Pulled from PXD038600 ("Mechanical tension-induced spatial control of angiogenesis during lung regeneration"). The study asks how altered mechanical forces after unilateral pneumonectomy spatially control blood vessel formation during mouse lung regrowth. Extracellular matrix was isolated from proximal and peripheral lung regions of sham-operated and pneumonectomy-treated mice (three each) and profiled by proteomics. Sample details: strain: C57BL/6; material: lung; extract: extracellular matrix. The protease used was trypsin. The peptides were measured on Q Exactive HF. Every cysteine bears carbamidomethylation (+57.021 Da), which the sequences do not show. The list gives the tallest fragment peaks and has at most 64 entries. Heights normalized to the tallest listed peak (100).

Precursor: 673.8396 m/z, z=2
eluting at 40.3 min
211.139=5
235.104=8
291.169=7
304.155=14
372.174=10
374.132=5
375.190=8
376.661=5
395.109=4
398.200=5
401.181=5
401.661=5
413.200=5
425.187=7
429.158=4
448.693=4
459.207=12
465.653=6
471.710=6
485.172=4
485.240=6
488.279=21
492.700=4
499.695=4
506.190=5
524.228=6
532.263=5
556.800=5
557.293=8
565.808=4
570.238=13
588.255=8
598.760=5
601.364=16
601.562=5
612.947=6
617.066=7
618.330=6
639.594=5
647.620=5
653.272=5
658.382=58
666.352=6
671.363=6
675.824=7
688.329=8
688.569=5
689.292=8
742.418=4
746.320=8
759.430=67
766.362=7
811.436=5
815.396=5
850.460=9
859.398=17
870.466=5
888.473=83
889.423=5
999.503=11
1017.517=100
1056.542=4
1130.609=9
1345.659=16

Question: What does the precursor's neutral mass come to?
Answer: 1345.665 Da, the result of (m/z minus 1.00728) times 2.

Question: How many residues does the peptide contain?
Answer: Peptide length = 12 residues.

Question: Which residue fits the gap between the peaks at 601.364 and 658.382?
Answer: For a gap of 57.018, the match is glycine (G), with residue mass 57.021.

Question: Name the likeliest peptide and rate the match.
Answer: N(+0.98)TIEETGILAER (0.99)

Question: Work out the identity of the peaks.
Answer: 1017.52 = y9, 888.47 = y8, 759.43 = y7, 658.38 = y6, 488.28 = y4, 859.40 = b8, 601.36 = y5, 570.24 = b5-H2O, 459.21 = b4, 999.50 = y9-H2O, 372.17 = internal IEE, 1130.61 = y10, 689.29 = b6, 588.26 = b5, 557.29 = y10-NH3++, 746.32 = b7, 870.47 = y8-H2O, 556.80 = y10-H2O++, 565.81 = y10++, 742.42 = y7-NH3